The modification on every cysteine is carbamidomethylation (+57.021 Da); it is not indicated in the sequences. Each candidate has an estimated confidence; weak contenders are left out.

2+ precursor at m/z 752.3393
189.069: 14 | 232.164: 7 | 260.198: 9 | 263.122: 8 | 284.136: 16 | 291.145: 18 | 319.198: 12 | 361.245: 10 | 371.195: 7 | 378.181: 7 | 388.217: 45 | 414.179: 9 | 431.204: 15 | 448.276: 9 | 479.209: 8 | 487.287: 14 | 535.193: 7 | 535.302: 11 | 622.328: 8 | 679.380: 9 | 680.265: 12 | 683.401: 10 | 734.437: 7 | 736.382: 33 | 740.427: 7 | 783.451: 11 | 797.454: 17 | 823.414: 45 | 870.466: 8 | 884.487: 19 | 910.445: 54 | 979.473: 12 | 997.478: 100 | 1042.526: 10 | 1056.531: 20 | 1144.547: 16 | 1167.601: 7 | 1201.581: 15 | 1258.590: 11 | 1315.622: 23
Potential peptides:
1. GMGGGFSSSGGSSSTIK (99%)
Calculated mass: 1502.6671 Da | Precursor mass error: -2.0 ppm | Bonds covered: 10 of 16 | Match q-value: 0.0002 | Neutral mass: 1502.664 Da | Residues the ladder does not order: G1-M2, G10-S13, I16-K17
Matched peaks: b2 189.069; y2 260.198; y3 361.245; y4 448.276; y8 736.382; y9 823.414; y10 910.445; y11-H2O 979.473; y11 997.478; y12 1144.547; y14 1258.590; y15 1315.622

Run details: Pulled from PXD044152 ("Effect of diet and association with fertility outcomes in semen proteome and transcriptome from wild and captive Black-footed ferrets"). The origin of the sample is Mustela nigripes. Semen from wild and captive black-footed ferrets kept on different diets (wild prairie dog diet, control horsemeat diet, vitamin E supplemented diet, carcass diet) was profiled by proteomics and transcriptomics to explore links between diet, captivity and fertility. For proteomics, semen from animals of the same diet group was pooled because protein amounts were small. Digestion enzyme: trypsin.